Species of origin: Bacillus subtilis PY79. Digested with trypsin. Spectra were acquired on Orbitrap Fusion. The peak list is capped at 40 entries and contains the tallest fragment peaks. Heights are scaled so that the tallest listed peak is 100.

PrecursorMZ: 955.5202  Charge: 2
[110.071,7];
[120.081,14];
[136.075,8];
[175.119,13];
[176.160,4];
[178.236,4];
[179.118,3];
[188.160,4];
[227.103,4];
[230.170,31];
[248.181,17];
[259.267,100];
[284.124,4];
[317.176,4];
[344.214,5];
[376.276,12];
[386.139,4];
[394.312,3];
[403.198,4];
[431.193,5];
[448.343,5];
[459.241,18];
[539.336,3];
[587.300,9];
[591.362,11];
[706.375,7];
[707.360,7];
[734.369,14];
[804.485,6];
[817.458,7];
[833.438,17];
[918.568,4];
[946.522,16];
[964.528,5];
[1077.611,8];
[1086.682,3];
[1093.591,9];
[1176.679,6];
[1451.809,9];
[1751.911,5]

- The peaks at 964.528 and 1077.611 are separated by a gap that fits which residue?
  That is a gap of 113.083, so it matches leucine or isoleucine (L/I) (residue mass 113.084).

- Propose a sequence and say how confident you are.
  [TMT6plex]-NDQFVLFPEGFVLR
Certainty: confident

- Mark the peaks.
  175.12: y1 | 591.36: y5 | 817.46: y7 | 964.53: y8 | 1077.61: y9 | 1176.68: y10 | 1451.81: y12 | 344.21: b1 | 459.24: b2 | 587.30: b3 | 734.37: b4 | 833.44: b5 | 946.52: b6 | 1093.59: b7 | 706.38: a4 | 284.12: int. PEG | 431.19: int. FPEG | 120.08: Imm-F | 230.17: tag ion

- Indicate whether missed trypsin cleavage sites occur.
  No, none.

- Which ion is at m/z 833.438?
  Peak at m/z 833.438, assigned b5: the first 5 residues (NDQFV), charge 1+.